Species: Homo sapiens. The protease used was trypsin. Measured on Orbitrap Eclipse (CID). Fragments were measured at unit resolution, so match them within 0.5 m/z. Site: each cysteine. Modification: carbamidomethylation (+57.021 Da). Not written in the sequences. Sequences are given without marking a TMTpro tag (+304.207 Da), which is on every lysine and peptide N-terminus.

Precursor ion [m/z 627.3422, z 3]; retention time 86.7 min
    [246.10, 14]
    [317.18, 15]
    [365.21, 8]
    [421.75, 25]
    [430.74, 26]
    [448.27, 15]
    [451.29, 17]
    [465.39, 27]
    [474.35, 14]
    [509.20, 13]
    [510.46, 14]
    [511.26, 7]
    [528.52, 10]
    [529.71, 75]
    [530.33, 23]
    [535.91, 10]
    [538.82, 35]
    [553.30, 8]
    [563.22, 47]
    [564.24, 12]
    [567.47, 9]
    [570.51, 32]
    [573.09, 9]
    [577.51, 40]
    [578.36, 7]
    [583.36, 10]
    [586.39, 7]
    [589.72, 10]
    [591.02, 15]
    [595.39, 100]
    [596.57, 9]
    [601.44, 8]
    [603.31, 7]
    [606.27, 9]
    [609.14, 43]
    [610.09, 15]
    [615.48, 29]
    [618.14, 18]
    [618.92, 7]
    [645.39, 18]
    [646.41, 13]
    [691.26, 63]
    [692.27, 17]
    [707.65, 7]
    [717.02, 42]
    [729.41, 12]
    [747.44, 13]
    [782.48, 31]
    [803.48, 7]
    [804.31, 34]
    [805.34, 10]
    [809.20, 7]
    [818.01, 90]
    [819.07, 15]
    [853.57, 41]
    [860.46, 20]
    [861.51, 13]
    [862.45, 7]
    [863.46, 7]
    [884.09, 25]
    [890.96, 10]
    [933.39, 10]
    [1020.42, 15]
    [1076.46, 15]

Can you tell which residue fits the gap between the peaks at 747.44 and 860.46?
It works out to 113.02, which fits leucine or isoleucine (L/I) (residue mass 113.08).

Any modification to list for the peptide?
No, there is none to report.

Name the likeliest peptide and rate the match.
VELTLSELQDMAAR
Probability correct: 0.99
Close rivals: none in contention

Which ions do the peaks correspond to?
b8^2+ at 595.39, b12^2+ at 818.01, b7-18^2+ at 529.71, y6 at 691.26, y5 at 563.22, b10^2+ at 717.02, b13^2+ at 853.57, b7^2+ at 538.82, y7 at 804.31, b11^2+ at 782.48, b5 at 860.46, y6 iso1 at 692.27, b7 at 1076.46, y9 at 1020.42, y3 at 317.18, y4 at 448.27, y2 at 246.10, b5 iso1 at 861.51, b4 at 747.44, y5 iso1 at 564.24, b4-18 at 729.41, y7 iso1 at 805.34, y8 at 933.39, y10^2+ at 567.47, b8-18^2+ at 586.39

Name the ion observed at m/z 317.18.
m/z 317.18: y3, the last 3 residues (AAR), charge 1+.